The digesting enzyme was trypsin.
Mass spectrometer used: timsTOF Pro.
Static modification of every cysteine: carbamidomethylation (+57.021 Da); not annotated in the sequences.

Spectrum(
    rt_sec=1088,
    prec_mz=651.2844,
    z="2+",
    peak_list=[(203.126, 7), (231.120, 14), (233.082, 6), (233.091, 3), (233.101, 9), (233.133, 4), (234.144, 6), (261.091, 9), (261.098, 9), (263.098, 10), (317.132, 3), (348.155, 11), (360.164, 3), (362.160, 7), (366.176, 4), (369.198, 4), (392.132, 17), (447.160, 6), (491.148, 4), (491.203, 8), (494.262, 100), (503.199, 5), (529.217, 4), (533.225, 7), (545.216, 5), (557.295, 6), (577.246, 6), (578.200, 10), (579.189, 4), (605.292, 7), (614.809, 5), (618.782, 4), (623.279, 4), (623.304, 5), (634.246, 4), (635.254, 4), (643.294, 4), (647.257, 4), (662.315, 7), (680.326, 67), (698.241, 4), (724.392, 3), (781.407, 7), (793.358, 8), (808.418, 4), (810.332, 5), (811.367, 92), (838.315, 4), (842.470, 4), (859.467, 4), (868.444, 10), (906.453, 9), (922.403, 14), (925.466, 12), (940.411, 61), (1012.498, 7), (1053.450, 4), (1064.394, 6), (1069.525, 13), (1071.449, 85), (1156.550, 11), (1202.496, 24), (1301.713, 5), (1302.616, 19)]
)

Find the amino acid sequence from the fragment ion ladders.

The precursor ion at m/z 651.2844 carries charge 2+, so its neutral mass is 1300.554 Da.

y series, C-terminal residue first, counted from water plus a proton (19.018):
y2 234.144: +215.126 = perhaps K + S (order unknown)
y4 494.262: +260.118 = perhaps L/I + M(+15.99), or P + Y (order unknown)
y5 623.304: +129.042 = E
y6 680.326: +57.022 = G
y7 811.367: +131.041 = M
y8 940.411: +129.044 = E
y9 1071.449: +131.038 = M
y10 1202.496: +131.047 = M
Interval from the last y ion to the full peptide (MH+): 99.07 = V

Beginning at a proton (1.007), read the b ions from the N-terminus:
b2 231.120: +230.113 = perhaps M + V (order unknown)
b3 362.160: +131.040 = M
b4 491.203: +129.043 = E

The steps fix VMMEMGE[gap 260.118][gap 215.126], where a mass stands for residues that they leave open.

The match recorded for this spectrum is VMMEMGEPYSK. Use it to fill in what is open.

- PY: calculated 260.116, observed 260.118
- SK: calculated 215.127, observed 215.126
Whole peptide: calculated 1300.550 Da, measured 1300.554.

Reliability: 0.99
What each peak is: 234.144 -> y2, 494.262 -> y4, 623.304 -> y5, 680.326 -> y6, 811.367 -> y7, 940.411 -> y8, 1071.449 -> y9, 1202.496 -> y10, 231.120 -> b2, 362.160 -> b3, 491.203 -> b4, 605.292 -> y5-H2O, 662.315 -> y6-H2O, 793.358 -> y7-H2O, 922.403 -> y8-H2O, 1053.450 -> y9-H2O, 261.091 -> internal ME, 348.155 -> internal PYS, 392.132 -> internal MME